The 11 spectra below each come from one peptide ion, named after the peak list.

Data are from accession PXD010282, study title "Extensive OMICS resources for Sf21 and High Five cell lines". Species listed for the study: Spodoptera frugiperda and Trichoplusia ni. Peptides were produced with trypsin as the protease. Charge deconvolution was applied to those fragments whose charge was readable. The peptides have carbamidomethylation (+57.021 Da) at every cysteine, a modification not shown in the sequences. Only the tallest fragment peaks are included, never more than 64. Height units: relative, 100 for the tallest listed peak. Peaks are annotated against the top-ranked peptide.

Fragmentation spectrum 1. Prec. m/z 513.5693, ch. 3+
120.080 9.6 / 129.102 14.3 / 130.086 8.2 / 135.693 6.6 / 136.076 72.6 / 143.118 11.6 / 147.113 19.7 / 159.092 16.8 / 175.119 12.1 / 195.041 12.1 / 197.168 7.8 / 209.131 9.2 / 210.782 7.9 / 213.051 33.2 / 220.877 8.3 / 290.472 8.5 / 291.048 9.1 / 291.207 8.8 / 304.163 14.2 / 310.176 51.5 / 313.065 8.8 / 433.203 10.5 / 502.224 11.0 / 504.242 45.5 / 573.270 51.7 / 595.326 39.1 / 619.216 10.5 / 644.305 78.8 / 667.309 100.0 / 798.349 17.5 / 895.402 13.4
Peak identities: 120.080: imm F | 136.076: imm Y | 175.119: y1 | 304.163: y2 | 433.203: y3 | 502.224: b5 | 504.242: y4 | 573.270: b6 | 644.305: b7 | 667.309: y5 | 798.349: y6 | 895.402: y7
First choice: DPFAAAAPMYAEER
Estimated probability: 0.99
Calculated monoisotopic mass: 1537.6871 Da
Error: -0.7 ppm
Protein match: RNA-binding protein 4.1-like isoform X1 (LOC113504925, A0A7E5WR67)

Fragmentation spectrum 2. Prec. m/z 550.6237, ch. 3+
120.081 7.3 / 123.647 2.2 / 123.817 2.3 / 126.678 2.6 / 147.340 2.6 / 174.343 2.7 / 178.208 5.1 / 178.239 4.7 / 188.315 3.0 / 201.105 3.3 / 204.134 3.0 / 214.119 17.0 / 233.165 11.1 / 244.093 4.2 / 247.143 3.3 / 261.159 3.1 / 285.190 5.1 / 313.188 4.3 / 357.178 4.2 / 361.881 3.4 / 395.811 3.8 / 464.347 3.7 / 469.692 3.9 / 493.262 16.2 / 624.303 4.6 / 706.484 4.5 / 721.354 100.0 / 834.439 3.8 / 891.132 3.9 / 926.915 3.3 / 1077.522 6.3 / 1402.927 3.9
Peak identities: 120.081: imm F | 204.134: y2 | 214.119: b3 | 233.165: FL-CO internal | 244.093: DQ internal | 247.143: VF internal | 261.159: FL internal | 285.190: a4 | 313.188: b4 | 357.178: LDQ internal | 493.262: y5 | 624.303: y6 | 721.354: y7 | 834.439: y8 | 1077.522: y10
First choice: GGVVFLDQLPMTSTGK
Estimated probability: 0.99
Calculated monoisotopic mass: 1648.8494 Da
Error: -0.1 ppm
Protein match: Luciferin 4-monooxygenase-like (LOC113493425, A0A7E5VFZ4)

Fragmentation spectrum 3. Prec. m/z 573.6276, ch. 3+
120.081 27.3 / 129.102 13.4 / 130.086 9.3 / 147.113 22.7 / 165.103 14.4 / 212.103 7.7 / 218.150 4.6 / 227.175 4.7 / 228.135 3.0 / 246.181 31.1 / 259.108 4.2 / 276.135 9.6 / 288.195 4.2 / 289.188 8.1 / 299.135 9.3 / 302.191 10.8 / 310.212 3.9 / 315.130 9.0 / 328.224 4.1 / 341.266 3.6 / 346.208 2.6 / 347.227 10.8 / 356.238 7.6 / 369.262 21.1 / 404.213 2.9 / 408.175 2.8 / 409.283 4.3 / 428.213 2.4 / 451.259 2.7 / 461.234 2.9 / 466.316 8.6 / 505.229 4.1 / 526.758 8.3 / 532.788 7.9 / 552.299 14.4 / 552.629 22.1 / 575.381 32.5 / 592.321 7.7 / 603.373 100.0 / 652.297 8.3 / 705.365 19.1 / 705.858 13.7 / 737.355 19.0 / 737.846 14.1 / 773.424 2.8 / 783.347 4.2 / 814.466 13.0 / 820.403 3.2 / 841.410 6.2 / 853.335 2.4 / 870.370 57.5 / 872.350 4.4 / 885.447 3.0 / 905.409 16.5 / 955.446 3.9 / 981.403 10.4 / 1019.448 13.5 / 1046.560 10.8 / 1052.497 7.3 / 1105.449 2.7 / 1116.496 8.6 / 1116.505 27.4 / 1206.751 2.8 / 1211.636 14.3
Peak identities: 120.081: imm F | 129.102: y1-H2O | 130.086: y1-NH3 | 147.113: y1 | 212.103: PN internal | 246.181: y2 | 299.135: PNS internal | 302.191: b5^2 | 310.212: LVP internal | 341.266: a3 | 369.262: b3 | 451.259: b8^2 | 466.316: b4 | 532.788: b9^2 | 552.299: p-CH4SO^3 | 552.629: p-CH4SO^3 13C | 575.381: a5 | 603.373: b5 | 737.355: b12^2 | 814.466: b7 | 841.410: y7-CH4SO | 905.409: y7 | 1019.448: y8 | 1046.560: b9-H2O | 1116.505: y9 | 1211.636: b10
First choice: RLVPHPNSYFM(+15.99)DVK
Estimated probability: 0.99
Calculated monoisotopic mass: 1717.8610 Da
Error: -0.0 ppm
Protein match: 40S ribosomal protein S27 (LOC118278112, Q962Q3)

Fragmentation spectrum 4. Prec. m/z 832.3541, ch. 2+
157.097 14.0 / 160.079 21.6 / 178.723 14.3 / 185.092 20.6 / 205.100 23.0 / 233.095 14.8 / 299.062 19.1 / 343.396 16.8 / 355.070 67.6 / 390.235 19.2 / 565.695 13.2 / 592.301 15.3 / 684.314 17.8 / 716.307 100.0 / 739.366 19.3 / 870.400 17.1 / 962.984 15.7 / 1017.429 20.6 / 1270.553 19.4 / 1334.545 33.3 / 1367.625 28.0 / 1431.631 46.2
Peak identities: 157.097: PS-CO internal | 185.092: PS internal | 205.100: a2 | 233.095: b2 | 390.235: y4 | 592.301: y6 | 684.314: y13-CH4SO^2 | 716.307: y13^2 | 739.366: y7 | 870.400: y8 | 1017.429: y9 | 1270.553: y12-CH4SO | 1334.545: y12 | 1431.631: y13
First choice: MTPSTEM(+15.99)MFSDGSVK
Estimated probability: 0.95
Calculated monoisotopic mass: 1662.6939 Da
Error: -0.2 ppm
Protein match: Eukaryotic translation initiation factor 2D (LOC113502877, A0A7E5WI95)

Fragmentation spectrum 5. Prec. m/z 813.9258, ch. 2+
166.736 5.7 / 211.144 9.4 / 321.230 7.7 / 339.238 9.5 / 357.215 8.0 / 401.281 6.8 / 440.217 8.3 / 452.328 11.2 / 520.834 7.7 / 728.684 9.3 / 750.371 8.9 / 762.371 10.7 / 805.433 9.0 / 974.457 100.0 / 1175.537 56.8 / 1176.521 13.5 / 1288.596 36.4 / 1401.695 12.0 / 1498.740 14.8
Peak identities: 211.144: PL internal | 321.230: b3-H2O | 339.238: b3 | 452.328: b4 | 762.371: y7 | 974.457: y9 | 1175.537: y11 | 1288.596: y12 | 1401.695: y13 | 1498.740: y14
First choice: KPLISNPDSAENSVR
Estimated probability: 0.90
Calculated monoisotopic mass: 1625.8373 Da
Error: -0.2 ppm
Protein match: Nuclear pore complex protein Nup98-Nup96 (LOC113508908, A0A7E5X573)

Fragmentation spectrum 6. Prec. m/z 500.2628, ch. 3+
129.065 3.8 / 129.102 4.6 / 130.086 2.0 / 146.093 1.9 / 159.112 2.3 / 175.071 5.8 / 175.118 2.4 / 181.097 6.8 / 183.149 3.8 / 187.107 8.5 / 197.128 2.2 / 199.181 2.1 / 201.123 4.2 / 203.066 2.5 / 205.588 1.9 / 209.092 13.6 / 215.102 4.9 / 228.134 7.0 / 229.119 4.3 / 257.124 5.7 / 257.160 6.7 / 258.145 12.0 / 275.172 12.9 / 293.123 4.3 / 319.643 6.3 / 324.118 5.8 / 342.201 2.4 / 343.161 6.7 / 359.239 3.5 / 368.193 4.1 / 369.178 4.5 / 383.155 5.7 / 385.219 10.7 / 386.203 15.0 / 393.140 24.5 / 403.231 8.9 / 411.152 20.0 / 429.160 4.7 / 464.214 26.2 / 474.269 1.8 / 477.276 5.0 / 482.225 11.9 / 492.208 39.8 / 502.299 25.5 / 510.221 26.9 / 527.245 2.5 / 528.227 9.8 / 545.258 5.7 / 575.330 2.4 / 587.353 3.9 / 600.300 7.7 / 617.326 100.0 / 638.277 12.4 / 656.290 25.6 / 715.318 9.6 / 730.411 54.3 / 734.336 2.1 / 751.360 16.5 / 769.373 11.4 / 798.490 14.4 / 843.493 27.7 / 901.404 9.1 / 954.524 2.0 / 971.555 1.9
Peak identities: 129.102: y1-H2O | 130.086: y1-NH3 | 159.112: SV-CO internal | 175.071: DS-CO internal | 187.107: SV internal | 201.123: LD-CO internal | 203.066: DS internal | 209.092: b2-H2O | 215.102: DV internal | 228.134: VQ internal | 229.119: LD internal | 257.124: QQ internal | 257.160: y2-H2O | 258.145: y2-NH3 | 275.172: y2 | 324.118: b3-H2O | 342.201: LLD internal | 343.161: DVQ internal | 385.219: y3-H2O | 386.203: y3-NH3 | 403.231: y3 | 411.152: b4-H2O | 429.160: b4 | 477.276: y8-H2O^2 | 502.299: y4 | 510.221: b5-H2O | 527.245: PDSVQ internal | 528.227: b5 | 600.300: y5-NH3 | 617.326: y5 | 638.277: b6-H2O | 656.290: b6 | 730.411: y6 | 751.360: b7-H2O | 769.373: b7 | 843.493: y7 | 954.524: y8-NH3 | 971.555: y8
First choice: EPDSVQLLDVQQK
Estimated probability: 0.99
Calculated monoisotopic mass: 1497.7675 Da
Error: -0.6 ppm
Protein match: Coatomer subunit alpha (LOC113495443, A0A7E5VNQ1)

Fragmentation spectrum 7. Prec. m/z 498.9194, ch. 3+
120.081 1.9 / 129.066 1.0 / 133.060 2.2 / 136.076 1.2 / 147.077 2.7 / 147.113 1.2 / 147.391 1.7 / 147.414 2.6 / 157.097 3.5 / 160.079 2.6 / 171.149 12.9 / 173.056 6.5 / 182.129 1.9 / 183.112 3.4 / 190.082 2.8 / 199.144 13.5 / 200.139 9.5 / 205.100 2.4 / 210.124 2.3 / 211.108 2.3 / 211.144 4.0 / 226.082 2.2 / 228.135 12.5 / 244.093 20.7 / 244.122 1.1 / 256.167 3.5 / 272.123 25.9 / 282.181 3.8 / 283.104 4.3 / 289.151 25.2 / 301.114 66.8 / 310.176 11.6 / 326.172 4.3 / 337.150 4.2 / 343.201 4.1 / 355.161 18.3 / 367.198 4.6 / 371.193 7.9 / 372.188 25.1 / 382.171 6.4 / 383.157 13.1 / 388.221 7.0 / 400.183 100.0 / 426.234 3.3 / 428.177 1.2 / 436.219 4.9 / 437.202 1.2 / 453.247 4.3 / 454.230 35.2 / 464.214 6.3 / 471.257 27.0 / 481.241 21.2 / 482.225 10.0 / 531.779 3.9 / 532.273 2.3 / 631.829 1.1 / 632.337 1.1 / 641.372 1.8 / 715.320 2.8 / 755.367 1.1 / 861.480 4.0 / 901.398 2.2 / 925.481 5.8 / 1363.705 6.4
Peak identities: 136.076: imm Y | 147.077: y2-NH3^2 | 147.113: y1 | 205.100: a2 | 310.176: y2 | 531.779: y9^2 | 631.829: y11^2 | 861.480: y8-CH4SO | 925.481: y8 | 1363.705: y12
First choice: MTSLHGILM(+15.99)NAYK
Estimated probability: 0.90
Calculated monoisotopic mass: 1493.7371 Da
Error: -0.5 ppm
Protein match: Protein argonaute-2-like (LOC113497680, A0A7E5VYF7)

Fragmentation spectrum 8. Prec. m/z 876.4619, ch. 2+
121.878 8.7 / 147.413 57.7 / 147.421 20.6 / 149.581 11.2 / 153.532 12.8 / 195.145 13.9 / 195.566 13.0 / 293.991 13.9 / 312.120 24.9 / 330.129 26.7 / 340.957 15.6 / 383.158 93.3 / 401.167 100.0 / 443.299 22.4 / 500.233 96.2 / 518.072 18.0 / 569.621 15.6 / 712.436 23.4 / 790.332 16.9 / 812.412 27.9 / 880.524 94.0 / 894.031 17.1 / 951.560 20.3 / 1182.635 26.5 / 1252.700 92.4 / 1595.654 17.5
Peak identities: 312.120: b3-H2O | 330.129: b3 | 383.158: b4-H2O | 401.167: b4 | 443.299: y4 | 500.233: b5 | 712.436: y7 | 880.524: y9 | 951.560: y10 | 1252.700: y13
First choice: (+42.01)-ADTAVATEAPAPATPAKK
Estimated probability: 0.90
Calculated monoisotopic mass: 1750.9101 Da
Error: -0.5 ppm

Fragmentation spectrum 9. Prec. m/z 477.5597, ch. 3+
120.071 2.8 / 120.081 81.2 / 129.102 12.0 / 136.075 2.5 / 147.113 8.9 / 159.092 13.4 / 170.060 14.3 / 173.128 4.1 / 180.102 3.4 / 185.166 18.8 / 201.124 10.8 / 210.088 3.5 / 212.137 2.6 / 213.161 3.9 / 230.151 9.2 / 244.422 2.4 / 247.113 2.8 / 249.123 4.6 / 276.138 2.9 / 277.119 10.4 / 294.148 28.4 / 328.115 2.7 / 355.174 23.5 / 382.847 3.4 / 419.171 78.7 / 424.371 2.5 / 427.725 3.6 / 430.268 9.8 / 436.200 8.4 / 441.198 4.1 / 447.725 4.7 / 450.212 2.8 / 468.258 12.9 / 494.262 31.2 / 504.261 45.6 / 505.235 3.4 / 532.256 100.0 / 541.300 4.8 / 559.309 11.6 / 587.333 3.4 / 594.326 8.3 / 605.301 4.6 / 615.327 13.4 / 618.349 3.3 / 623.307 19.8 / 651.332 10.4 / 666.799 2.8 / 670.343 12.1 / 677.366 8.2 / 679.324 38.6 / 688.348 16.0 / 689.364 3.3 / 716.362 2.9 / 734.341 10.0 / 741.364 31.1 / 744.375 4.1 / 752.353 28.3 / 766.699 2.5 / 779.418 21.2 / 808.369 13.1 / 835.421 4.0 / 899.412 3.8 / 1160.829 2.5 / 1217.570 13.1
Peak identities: 120.081: imm F | 129.102: y1-H2O | 147.113: y1 | 173.128: SI-CO internal | 201.124: SI internal | 210.088: b3^2 | 230.151: y2-CH4SO | 276.138: y2-H2O | 277.119: y2-NH3 | 294.148: y2 | 355.174: b3-CH4SO | 419.171: b3 | 430.268: y4-CH4SO | 450.212: y7^2 | 468.258: b4-CH4SO | 494.262: y4 | 504.261: a4 | 532.256: b4 | 559.309: y5-CH4SO | 605.301: y5-H2O | 615.327: b5-CH4SO | 623.307: y5 | 651.332: a5 | 679.324: b5 | 688.348: y6-CH4SO | 734.341: y6-H2O | 752.353: y6 | 808.369: b6 | 835.421: y7-CH4SO | 899.412: y7
First choice: RM(+15.99)DIFEESIM(+15.99)K
Estimated probability: 0.99
Calculated monoisotopic mass: 1429.6581 Da
Error: -0.6 ppm
Protein match: 26S proteasome non-ATPase regulatory subunit 1 (LOC118267453, A0A2H1W0Q6)

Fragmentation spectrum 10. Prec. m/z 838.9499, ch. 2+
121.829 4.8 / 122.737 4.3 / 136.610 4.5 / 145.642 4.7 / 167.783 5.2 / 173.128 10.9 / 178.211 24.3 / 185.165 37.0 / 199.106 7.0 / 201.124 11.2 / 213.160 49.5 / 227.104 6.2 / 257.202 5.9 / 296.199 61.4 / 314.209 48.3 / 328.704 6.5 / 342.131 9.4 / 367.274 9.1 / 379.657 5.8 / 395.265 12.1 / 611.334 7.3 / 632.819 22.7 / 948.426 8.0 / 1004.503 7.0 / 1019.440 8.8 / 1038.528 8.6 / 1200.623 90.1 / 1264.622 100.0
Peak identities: 173.128: VT-CO internal | 185.165: a2 | 199.106: PE-CO internal | 201.124: VT internal | 213.160: b2 | 227.104: PE internal | 296.199: b3-H2O | 314.209: b3 | 342.131: PED internal | 395.265: b4-H2O | 611.334: y5 | 632.819: y11^2 | 1038.528: y9 | 1200.623: y11-CH4SO | 1264.622: y11
First choice: LVTVPEDALQM(+15.99)FAVK
Estimated probability: 0.90
Calculated monoisotopic mass: 1675.8855 Da
Error: -0.1 ppm

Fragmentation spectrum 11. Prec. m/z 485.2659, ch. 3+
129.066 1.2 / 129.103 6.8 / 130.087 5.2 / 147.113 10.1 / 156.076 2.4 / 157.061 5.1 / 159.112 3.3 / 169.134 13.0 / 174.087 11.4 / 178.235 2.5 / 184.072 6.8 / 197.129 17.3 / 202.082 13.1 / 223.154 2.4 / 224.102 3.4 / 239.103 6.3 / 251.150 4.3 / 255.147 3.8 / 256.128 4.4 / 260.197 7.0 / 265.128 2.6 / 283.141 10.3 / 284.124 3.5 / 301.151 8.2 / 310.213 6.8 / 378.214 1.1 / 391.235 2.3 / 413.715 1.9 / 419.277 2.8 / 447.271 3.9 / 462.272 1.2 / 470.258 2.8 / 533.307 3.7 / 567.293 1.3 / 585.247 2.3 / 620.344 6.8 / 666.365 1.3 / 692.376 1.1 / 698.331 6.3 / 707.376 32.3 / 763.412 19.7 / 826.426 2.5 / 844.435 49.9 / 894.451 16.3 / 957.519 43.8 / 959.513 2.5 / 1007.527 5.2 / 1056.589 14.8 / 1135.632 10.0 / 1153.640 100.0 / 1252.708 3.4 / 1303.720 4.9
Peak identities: 129.103: y1-H2O | 130.087: y1-NH3 | 147.113: y1 | 169.134: VP-CO internal | 174.087: a2 | 184.072: b2-H2O | 197.129: VP internal | 202.082: b2 | 223.154: LH-CO internal | 251.150: LH internal | 260.197: y2 | 283.141: b3-H2O | 284.124: b3-NH3 | 301.151: b3 | 310.213: PVL internal | 391.235: y3 | 413.715: y8-H2O^2 | 447.271: PVLH internal | 462.272: y4 | 470.258: y9-H2O^2 | 533.307: y5 | 620.344: y6 | 707.376: y7 | 826.426: y8-H2O | 844.435: y8 | 957.519: y9 | 1056.589: y10 | 1135.632: y11-H2O | 1153.640: y11 | 1252.708: y12
First choice: NSVPVLHSSAAMLK
Estimated probability: 0.99
Calculated monoisotopic mass: 1452.7759 Da
Error: -0.0 ppm